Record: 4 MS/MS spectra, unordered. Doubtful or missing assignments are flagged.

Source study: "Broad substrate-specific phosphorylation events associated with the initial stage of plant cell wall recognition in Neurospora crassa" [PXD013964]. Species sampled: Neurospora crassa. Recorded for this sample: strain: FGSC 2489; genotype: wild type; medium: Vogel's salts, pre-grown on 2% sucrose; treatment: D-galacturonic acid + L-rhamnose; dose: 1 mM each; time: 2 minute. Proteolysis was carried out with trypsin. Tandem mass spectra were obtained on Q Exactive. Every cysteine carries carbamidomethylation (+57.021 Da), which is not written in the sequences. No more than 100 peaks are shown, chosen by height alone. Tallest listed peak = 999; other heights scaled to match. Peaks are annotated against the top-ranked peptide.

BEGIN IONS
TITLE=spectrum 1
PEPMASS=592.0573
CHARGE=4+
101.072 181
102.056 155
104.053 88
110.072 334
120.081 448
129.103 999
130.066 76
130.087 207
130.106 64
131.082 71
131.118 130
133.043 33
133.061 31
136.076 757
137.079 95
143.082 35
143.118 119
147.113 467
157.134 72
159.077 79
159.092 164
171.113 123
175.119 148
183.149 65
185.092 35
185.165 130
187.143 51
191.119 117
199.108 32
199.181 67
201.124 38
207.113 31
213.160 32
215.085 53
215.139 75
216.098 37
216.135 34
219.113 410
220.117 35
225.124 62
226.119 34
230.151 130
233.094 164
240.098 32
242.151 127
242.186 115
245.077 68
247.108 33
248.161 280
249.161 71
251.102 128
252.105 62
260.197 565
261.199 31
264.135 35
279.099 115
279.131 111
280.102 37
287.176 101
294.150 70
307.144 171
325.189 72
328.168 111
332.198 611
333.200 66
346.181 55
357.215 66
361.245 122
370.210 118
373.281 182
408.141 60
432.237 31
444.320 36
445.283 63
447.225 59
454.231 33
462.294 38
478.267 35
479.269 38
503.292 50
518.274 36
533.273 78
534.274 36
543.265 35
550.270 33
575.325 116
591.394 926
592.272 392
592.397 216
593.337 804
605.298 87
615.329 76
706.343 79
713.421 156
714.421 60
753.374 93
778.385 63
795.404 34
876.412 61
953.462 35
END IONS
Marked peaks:
147.113 → y1+
260.197 → y2+
713.421 → y6+
357.215 → y6++
242.151 → b2+
370.210 → b3+
533.273 → b4+
129.103 → y1-H2O+
130.087 → y1-NH3+
242.186 → y2-H2O+
225.124 → b2-NH3+
325.189 → int. PLN
454.231 → int. PLNE
101.072 → imm Q
102.056 → imm E
110.072 → imm H
136.076 → imm Y
130.106 → y1-H2O+ isotope
137.079 → imm Y isotope
261.199 → y2+ isotope
534.274 → b4+ isotope
714.421 → y6+ isotope
Suggested sequence: LQQYIETTNAHHDVPLNELK selected as M+2 (leaning); alternatively LQQYIETTN(deam)AHHDVPLNELK selected as M+1 (doubtful)
Taxon: Neurospora crassa

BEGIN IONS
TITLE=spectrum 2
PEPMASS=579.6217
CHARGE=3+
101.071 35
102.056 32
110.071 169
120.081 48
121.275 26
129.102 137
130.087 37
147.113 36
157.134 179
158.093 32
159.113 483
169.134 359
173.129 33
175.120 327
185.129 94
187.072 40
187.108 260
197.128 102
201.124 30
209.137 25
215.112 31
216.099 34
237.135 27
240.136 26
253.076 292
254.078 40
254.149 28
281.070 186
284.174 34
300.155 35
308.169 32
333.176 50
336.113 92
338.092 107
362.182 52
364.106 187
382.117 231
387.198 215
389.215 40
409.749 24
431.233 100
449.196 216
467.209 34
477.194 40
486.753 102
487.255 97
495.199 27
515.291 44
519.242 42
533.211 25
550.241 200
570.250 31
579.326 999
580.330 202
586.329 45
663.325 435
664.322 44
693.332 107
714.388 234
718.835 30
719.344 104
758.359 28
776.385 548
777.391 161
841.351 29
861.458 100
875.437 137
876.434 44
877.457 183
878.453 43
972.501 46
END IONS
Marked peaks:
175.120 → y1+
387.198 → y3+
515.291 → y4+
586.329 → y5+
714.388 → y7+
861.458 → y8+
431.233 → y8++
718.835 → y14++
187.108 → b2+
158.093 → y1-NH3+
972.501 → y9-NH3+
486.753 → y9-NH3++
159.113 → a2+
300.155 → int. LAD
101.071 → imm Q
120.081 → imm F
487.255 → y9-NH3++ isotope
Suggested sequence: SVLADSSSQFGAAKPDR selected as M+1 (tentative); alternatively SVLADSSSQ(deam)FGAAKPDR (tentative)
Taxon: Neurospora crassa

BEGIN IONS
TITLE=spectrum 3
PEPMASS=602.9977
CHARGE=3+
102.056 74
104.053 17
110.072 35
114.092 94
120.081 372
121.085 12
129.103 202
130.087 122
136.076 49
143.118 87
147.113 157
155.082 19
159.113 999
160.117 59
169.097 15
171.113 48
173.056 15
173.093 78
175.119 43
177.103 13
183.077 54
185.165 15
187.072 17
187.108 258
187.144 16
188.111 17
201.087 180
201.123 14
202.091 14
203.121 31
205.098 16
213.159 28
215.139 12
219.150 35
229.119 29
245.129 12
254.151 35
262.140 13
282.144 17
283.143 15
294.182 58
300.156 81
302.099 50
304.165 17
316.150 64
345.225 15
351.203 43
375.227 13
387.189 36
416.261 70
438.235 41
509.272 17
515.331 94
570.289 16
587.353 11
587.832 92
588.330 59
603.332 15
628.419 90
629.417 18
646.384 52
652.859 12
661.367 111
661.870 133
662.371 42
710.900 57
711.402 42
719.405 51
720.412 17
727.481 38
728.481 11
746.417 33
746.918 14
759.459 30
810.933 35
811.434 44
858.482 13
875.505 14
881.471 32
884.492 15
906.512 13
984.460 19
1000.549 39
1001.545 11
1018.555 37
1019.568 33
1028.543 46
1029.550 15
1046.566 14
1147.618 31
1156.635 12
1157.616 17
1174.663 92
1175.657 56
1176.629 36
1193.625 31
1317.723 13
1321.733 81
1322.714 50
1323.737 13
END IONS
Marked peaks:
147.113 → y1+
294.182 → y2+
351.203 → y3+
438.235 → y4+
509.272 → y5+
719.405 → y7+
875.505 → y8+
1018.555 → y9+
1174.663 → y11+
587.832 → y11++
1321.733 → y12+
661.367 → y12++
710.900 → y13++
746.417 → y14++
810.933 → y15++
187.108 → b2+
316.150 → b3+
387.189 → b4+
129.103 → y1-H2O+
130.087 → y1-NH3+
858.482 → y8-NH3+
1000.549 → y9-H2O+
1156.635 → y11-H2O+
652.859 → y12-NH3++
169.097 → b2-H2O+
159.113 → a2+
143.118 → int. AV-CO
171.113 → int. AV
173.093 → int. EA-CO
177.103 → int. FG-CO
183.077 → int. EA-H2O
201.087 → int. EA
201.123 → int. VE-CO
205.098 → int. FG
229.119 → int. VE
282.144 → int. VEA-H2O
300.156 → int. VEA
304.165 → int. VFG
102.056 → imm E
120.081 → imm F
121.085 → imm F isotope
160.117 → a2+ isotope
188.111 → b2+ isotope
202.091 → int. EA isotope
588.330 → y11++ isotope
661.870 → y12++ isotope
662.371 → y12++ 2nd isotope
711.402 → y13++ isotope
720.412 → y7+ isotope
746.918 → y14++ isotope
811.434 → y15++ isotope
1001.545 → y9-H2O+ isotope
1175.657 → y11+ isotope
Suggested sequence: SVEAVFGVE(me)RPIASGFK (fairly confident)
Explained intensity: 75%
Taxon: Neurospora crassa

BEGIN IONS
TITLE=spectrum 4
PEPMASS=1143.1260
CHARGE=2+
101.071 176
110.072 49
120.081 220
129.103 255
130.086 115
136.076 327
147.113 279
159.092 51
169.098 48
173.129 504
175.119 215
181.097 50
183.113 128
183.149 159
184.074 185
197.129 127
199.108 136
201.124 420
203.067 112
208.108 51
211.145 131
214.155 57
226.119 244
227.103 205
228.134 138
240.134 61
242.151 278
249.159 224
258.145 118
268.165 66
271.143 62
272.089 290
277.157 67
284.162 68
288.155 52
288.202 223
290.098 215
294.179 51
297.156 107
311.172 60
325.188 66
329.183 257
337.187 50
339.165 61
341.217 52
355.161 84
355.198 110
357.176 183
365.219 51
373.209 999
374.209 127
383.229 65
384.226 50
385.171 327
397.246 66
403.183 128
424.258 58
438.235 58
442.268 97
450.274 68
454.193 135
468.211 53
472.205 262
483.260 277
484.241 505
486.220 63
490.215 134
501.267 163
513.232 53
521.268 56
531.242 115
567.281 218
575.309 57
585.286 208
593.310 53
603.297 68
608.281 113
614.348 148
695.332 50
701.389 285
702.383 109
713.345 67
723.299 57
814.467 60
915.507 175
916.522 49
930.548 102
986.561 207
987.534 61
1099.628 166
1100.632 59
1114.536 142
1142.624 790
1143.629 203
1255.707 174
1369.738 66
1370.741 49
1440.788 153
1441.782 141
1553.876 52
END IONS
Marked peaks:
147.113 → y1+
373.209 → y3+
501.267 → y4+
614.348 → y5+
701.389 → y6+
814.467 → y7+
915.507 → y8+
986.561 → y9+
1099.628 → y10+
1255.707 → y12+
1440.788 → y14+
1553.876 → y15+
201.124 → b2+
288.155 → b3+
403.183 → b4+
490.215 → b5+
603.297 → b6+
1369.738 → b14+
129.103 → y1-H2O+
130.086 → y1-NH3+
258.145 → y2-H2O+
355.198 → y3-H2O+
483.260 → y4-H2O+
484.241 → y4-NH3+
183.113 → b2-H2O+
385.171 → b4-H2O+
472.205 → b5-H2O+
585.286 → b6-H2O+
713.345 → b7-H2O+
173.129 → a2+
1142.624 → precursor++
199.108 → int. PE-CO
203.067 → int. SD
214.155 → int. IQ-CO
226.119 → int. QP
227.103 → int. PE
242.151 → int. IQ
272.089 → int. SDS-H2O
290.098 → int. SDS
311.172 → int. SIQ-H2O
329.183 → int. SIQ
341.217 → int. GVLA
355.161 → int. QPE
384.226 → int. NGVL
442.268 → int. SIQI
101.071 → imm Q
374.209 → y3+ isotope
1100.632 → y10+ isotope
1370.741 → b14+ isotope
1441.782 → y14+ isotope
Suggested sequence: TVSDSIQIANGVLATLSIQPEK selected as M+1 (confident)
Explained intensity: 66%
Taxon: Neurospora crassa